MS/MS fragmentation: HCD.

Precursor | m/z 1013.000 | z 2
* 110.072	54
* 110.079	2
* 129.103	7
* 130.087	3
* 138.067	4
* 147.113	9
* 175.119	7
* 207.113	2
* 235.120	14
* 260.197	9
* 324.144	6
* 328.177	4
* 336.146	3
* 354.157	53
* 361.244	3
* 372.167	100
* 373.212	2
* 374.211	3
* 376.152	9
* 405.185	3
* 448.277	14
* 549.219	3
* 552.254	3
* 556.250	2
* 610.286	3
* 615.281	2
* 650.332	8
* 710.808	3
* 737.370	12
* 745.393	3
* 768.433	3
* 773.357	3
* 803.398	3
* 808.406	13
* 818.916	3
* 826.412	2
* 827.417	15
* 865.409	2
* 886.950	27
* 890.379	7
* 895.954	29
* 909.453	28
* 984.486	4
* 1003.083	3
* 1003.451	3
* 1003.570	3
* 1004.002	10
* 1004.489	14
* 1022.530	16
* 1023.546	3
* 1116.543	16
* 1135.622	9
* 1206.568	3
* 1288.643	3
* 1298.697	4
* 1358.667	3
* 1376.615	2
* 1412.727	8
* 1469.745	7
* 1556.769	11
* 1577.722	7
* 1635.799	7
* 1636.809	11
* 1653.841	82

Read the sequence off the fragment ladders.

Precursor (2+) at m/z 1013.000: neutral mass 2023.985 Da.

y series, C-terminal residue first, counted from water plus a proton (19.018):
y1 147.113: +128.095 = K
y2 260.197: +113.084 = L/I
y3 361.244: +101.047 = T
y4 448.277: +87.033 = S
y6 650.332: +202.055 = a gap consistent with D + S
y7 737.370: +87.038 = S
y8 808.406: +71.036 = A
y9 909.453: +101.047 = T
y10 1022.530: +113.077 = L/I
y11 1135.622: +113.092 = L/I
y12 1298.697: +163.075 = Y
y13 1412.727: +114.030 = N
y14 1469.745: +57.018 = G
y15 1556.769: +87.024 = S
y16 1653.841: +97.072 = P
Intact peptide (MH+) less the final y ion: 371.15 = an unresolved gap

From the N-terminus, the b series, with one proton (1.007) as its origin:
b 372.167: +371.160 = an unresolved gap
b 556.250: +184.083 = a gap consistent with P + S
b 890.379: +334.129 = an unresolved gap
b 1003.451: +113.072 = L/I
b 1116.543: +113.092 = L/I
b 1288.643: +172.100 = a gap consistent with A + T
b 1577.722: +289.079 = a gap consistent with C(+57.02) + E

Combined: [gap 371.160]PSGNYLLTAS[gap 202.055]STLK. These steps give only the mass of each gap. Any L could be I.

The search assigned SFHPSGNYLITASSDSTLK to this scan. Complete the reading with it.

SFH weighs 371.159, for the gap of 371.160.
SD weighs 202.059, for the gap of 202.055.
Whole peptide: calculated 2023.985 Da, measured 2023.985.

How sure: secure
Labelled peaks: 110.072 = immonium H, 129.103 = y(1)-H2O, 130.087 = y(1)-NH3, 147.113 = y(1), 207.113 = a(2), 235.120 = int(HP), 260.197 = y(2), 354.157 = b(3)-H2O, 361.244 = y(3), 372.167 = b(3), 448.277 = y(4), 556.250 = b(5), 650.332 = y(6), 737.370 = y(7), 808.406 = y(8), 818.916 = y(16)-NH3²⁺, 827.417 = y(16)²⁺, 886.950 = y(17)-H2O²⁺, 890.379 = b(8), 895.954 = y(17)²⁺, 909.453 = y(9), 1003.451 = b(9), 1004.002 = precursor-H2O²⁺, 1004.489 = precursor-NH3²⁺, 1022.530 = y(10), 1116.543 = b(10), 1135.622 = y(11), 1288.643 = b(12), 1298.697 = y(12), 1412.727 = y(13), 1469.745 = y(14), 1556.769 = y(15), 1577.722 = b(15), 1636.809 = y(16)-NH3, 1653.841 = y(16)